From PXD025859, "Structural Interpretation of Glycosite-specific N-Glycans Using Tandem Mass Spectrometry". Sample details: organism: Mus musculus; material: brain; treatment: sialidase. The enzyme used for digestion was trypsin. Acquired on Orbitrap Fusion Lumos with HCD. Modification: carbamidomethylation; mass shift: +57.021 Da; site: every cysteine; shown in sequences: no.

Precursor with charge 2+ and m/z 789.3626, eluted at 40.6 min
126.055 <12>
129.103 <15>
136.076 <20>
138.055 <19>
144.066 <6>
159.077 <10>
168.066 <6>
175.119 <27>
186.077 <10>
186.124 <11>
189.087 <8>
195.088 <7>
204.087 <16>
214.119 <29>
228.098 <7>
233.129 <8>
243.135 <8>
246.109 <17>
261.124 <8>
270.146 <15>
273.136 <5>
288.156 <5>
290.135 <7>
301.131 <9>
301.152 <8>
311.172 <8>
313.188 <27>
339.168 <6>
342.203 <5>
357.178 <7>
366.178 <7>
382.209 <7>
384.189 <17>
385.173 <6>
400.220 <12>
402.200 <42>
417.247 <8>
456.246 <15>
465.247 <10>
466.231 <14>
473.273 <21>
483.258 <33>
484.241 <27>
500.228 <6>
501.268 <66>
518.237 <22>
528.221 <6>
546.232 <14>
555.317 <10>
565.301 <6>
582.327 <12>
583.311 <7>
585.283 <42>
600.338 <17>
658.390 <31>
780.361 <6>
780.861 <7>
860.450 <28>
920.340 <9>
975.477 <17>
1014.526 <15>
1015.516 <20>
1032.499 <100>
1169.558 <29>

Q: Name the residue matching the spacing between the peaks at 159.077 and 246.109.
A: For a gap of 87.032, the match is serine (S), with residue mass 87.032.

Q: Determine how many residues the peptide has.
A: The peptide has 14 residues.

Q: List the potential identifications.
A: TGSYHGDSDLQLER, firm, 99%

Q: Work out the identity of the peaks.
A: 136.076 Imm-Y | 159.077 b2 | 175.119 y1 | 228.098 b3-H2O | 246.109 b3 | 357.178 internal DLQ | 400.220 y3-NH3 | 417.247 y3 | 518.237 a5 | 528.221 b5-H2O | 546.232 b5 | 585.283 y10^2 | 658.390 y5 | 780.361 precursor-H2O^2 | 780.861 precursor-H2O^2 isotope | 860.450 y7 | 920.340 b9 | 975.477 y8 | 1032.499 y9 | 1169.558 y10